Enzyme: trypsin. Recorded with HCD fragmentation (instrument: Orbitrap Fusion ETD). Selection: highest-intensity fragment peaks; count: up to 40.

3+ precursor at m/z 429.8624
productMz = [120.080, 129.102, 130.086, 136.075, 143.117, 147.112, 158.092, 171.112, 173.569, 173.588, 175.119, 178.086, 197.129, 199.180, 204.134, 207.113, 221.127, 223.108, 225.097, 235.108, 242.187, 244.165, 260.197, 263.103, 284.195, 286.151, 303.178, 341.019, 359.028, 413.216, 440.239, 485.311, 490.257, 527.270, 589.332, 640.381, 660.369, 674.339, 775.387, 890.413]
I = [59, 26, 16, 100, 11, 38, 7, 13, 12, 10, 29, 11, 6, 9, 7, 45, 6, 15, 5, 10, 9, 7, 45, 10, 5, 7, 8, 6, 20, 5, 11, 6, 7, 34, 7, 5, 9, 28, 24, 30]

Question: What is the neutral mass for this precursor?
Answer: 1286.565 Da, i.e. (m/z − 1.00728) × 3.

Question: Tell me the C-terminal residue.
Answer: It is arginine (R).

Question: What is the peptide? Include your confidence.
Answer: YSFDTFSHQR
Posterior probability: 99%

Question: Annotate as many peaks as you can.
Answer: 136.075 imm(Y), 120.080 imm(F), 207.113 internal SF-CO, 527.270 y4, 890.413 y7, 175.119 y1, 674.339 y5, 775.387 y6, 223.108 a2, 440.239 y3, 235.108 internal SF, 263.103 internal FD, 303.178 y2, 158.092 y1-NH3, 286.151 y2-NH3, 225.097 internal SH

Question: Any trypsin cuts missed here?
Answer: Zero missed sites.